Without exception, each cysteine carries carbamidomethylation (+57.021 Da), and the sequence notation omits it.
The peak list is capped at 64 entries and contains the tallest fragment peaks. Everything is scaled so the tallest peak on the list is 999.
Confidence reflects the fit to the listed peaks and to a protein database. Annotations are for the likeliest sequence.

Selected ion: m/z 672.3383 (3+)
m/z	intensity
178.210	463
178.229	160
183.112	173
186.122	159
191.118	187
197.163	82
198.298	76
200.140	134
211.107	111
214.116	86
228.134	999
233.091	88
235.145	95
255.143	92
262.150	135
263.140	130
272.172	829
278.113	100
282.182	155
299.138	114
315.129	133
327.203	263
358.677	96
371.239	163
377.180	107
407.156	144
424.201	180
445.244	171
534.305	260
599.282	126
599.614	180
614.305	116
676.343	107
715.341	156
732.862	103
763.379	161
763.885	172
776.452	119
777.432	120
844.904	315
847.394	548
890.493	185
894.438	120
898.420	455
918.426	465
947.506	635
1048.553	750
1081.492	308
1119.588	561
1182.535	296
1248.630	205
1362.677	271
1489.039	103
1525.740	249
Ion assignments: 186.12 -> y3²⁺, 200.14 -> a2, 211.11 -> b2-NH3, 214.12 -> internal-NV, 228.13 -> b2, 235.15 -> internal-VY-CO, 255.14 -> y2-NH3, 263.14 -> internal-VY, 272.17 -> y2, 278.11 -> internal-YN, 315.13 -> internal-NEA, 327.20 -> b3, 371.24 -> y3, 377.18 -> internal-NVY, 407.16 -> internal-YNE, 534.31 -> y4, 763.38 -> y12²⁺, 763.89 -> y12²⁺ M+1, 776.45 -> y5, 844.90 -> y13²⁺, 890.49 -> y6, 894.44 -> y14²⁺, 947.51 -> y7, 1048.55 -> y8, 1119.59 -> y9, 1248.63 -> y10, 1362.68 -> y11, 1525.74 -> y12
Rank 1: INVYYNEATGNK[+114.0429]YVPR
Confidence in the match: 99%
Mods: a diglycine remnant of ubiquitin on K12; Mass error: +1.1 ppm; Share of listed intensity explained: 59%; Bond coverage: 13 of 15; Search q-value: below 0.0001; Taxon: Homo sapiens; Measured neutral mass: 2013.993 Da

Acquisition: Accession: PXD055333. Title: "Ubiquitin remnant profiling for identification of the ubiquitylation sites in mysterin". This one is from Homo sapiens. Sample details: strain: HEK293T; material: cells; genotype: mysterin RING finger and ATPase mutant (H4014N/K2426A/K2775A) overexpression; extract: K-ε-GG ubiquitin remnant peptide enrichment. Protease used: trypsin. Instrument used: Orbitrap Fusion Lumos. Fragmentation used: HCD.